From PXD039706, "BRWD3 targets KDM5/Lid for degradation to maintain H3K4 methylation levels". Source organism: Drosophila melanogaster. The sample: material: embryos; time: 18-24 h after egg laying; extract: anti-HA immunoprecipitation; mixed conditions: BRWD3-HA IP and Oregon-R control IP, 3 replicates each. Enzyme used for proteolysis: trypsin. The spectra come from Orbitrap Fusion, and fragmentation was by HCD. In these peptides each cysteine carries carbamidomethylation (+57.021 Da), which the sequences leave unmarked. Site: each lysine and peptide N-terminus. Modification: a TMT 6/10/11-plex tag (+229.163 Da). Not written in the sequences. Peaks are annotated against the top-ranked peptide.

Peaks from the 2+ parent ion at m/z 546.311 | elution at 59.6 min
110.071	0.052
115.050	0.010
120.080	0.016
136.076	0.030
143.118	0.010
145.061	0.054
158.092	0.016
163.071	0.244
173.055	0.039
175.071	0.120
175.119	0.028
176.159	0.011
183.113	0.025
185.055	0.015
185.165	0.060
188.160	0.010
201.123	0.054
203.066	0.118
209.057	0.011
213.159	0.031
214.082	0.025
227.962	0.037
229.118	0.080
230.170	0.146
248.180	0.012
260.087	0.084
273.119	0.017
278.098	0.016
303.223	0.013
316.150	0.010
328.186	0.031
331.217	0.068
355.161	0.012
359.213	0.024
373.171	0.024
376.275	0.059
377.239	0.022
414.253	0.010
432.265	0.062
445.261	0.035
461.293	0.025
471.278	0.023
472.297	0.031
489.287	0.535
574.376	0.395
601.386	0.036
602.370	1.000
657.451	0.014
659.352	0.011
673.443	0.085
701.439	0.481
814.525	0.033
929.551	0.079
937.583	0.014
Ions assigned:
m/z 163.071: y2 +SG
m/z 278.098: y3 +D
m/z 331.217: b1 +T
m/z 432.265: b2 +T
m/z 489.287: b3 +G
m/z 602.370: b4 +I
m/z 701.439: b5 +V
m/z 814.525: b6 +L
m/z 929.551: b7 +D
m/z 145.061: y2-H2O
m/z 260.087: y3-H2O
m/z 373.171: y4-H2O
m/z 414.253: b2-H2O
m/z 471.278: b3-H2O
m/z 303.223: a1
m/z 461.293: a3
m/z 574.376: a4
m/z 673.443: a5
m/z 175.071: int. DS-CO
m/z 185.055: int. DS-H2O
m/z 185.165: int. IV-CO
m/z 201.123: int. LD-CO
m/z 203.066: int. DS
m/z 213.159: int. IV
m/z 229.118: int. LD
m/z 316.150: int. LDS
m/z 328.186: int. VLD
m/z 230.170: tag ion
Peptide matches:
1) TTGIVLDSG	firm
Monoisotopic mass: 1090.6073 Da | Share of listed intensity explained: 87% | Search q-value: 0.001 | Order taken from the database: S8-G9